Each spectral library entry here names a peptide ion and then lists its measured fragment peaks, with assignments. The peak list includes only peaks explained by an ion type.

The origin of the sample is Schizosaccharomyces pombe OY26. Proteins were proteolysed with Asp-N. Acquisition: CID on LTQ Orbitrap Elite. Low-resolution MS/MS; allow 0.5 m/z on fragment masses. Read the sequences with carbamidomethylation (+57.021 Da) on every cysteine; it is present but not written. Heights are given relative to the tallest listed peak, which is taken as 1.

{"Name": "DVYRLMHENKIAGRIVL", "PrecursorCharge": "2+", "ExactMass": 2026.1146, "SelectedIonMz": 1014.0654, "m_z": [534.29,628.38,741.56,778.38,842.62,887.45,907.05,915.48,916.49,948.45,966.65,983.66,1027.48,1044.48,1045.65,1094.64,1112.65,1113.70,1249.75,1250.75,1286.60,1380.80,1493.92,1494.86], "int": [0.20,0.21,0.13,0.20,0.57,0.14,0.14,0.35,0.13,1.00,0.26,0.98,0.12,0.45,0.18,0.13,0.30,0.14,0.48,0.25,0.19,0.34,0.30,0.19], "ion": ["b4","y6","y7","b6","b14++","a7","y15++","b7","b7 isotope","b16++","y9-NH3","y9","b8-NH3","b8","b8 isotope","y10-H2O","y10","y10 isotope","y11","y11 isotope","b10","y12","y13","y13 isotope"]}
Estimated confidence: 99%

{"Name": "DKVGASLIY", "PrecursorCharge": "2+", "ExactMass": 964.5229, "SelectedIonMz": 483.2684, "m_z": [181.98,226.07,244.07,295.13,343.22,372.20,392.70,400.16,408.30,453.18,454.15,566.26,623.27,671.31,672.29,722.34,723.32,766.34,784.35,785.36], "int": [0.35,0.09,0.08,0.12,0.04,0.02,0.09,0.04,0.03,0.04,0.05,0.05,0.07,0.40,0.04,0.20,0.02,0.05,1.00,0.15], "ion": ["y1","b2-H2O","b2","y2","b3","a4","b8++","b4","y3","b5-H2O","b5-NH3","y5","y6","b7","b7 isotope","y7","y7 isotope","b8-H2O","b8","b8 isotope"]}
Estimated confidence: 99%

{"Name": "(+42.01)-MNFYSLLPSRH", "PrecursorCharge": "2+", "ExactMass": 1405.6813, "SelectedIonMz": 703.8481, "m_z": [287.99,407.11,435.13,496.23,497.15,598.22,609.31,667.23,722.43,780.29,798.35,809.44,810.45,972.49,973.52], "int": [0.14,0.09,0.33,1.00,0.09,0.22,0.35,0.26,0.15,0.37,0.13,0.44,0.09,0.20,0.07], "ion": ["b2","a3","b3","y4","y4 isotope","b4","y5","b5-H2O","y6","b6-H2O","b6","y7","y7 isotope","y8","y8 isotope"]}
Estimated confidence: 99%